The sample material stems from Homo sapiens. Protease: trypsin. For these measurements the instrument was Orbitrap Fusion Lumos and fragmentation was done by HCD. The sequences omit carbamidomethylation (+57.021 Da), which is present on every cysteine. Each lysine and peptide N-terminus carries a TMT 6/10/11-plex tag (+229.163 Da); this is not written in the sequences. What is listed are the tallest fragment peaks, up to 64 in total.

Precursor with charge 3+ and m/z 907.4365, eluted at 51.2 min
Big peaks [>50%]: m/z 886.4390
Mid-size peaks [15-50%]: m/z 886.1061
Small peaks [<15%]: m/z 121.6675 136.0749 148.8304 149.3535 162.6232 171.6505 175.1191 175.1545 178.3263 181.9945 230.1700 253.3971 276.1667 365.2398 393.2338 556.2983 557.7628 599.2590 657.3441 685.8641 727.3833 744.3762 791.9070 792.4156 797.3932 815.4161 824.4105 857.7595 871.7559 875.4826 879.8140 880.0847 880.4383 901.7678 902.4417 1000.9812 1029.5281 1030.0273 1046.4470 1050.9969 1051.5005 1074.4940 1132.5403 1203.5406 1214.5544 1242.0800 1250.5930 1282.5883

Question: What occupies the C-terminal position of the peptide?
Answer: The residue is arginine (R).

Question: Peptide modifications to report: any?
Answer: Yes. Modification list: oxidation on M10.

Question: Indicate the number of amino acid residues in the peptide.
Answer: A total of 19 residues.

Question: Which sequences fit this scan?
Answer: YYTSASGDEM[Oxidation]VSLKDYCTR (0.99)

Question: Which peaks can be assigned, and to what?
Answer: 886.1061 -> precursor-CH4SO^3, 230.1700 -> whole tag, 599.2590 -> y4, 393.2338 -> b1, 1074.4940 -> b8, 744.3762 -> b4, 556.2983 -> b2, 657.3441 -> b3, 365.2398 -> a1, 901.7678 -> precursor-NH3^3, 175.1191 -> y1, 902.4417 -> b6, 815.4161 -> b5, 1203.5406 -> b9, 1214.5544 -> b17-NH3^2, 685.8641 -> y9^2, 276.1667 -> y2, 136.0749 -> imm Y

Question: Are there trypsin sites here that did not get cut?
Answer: The missed-cleavage count is 1, with no cut after K14.

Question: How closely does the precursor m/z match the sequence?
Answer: The calculated m/z equals 907.4364; accordingly, the error equals +0.1 ppm.

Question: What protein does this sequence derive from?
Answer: Heat shock protein HSP 90-alpha (HSP90AA1, P07900), residues 465 to 483.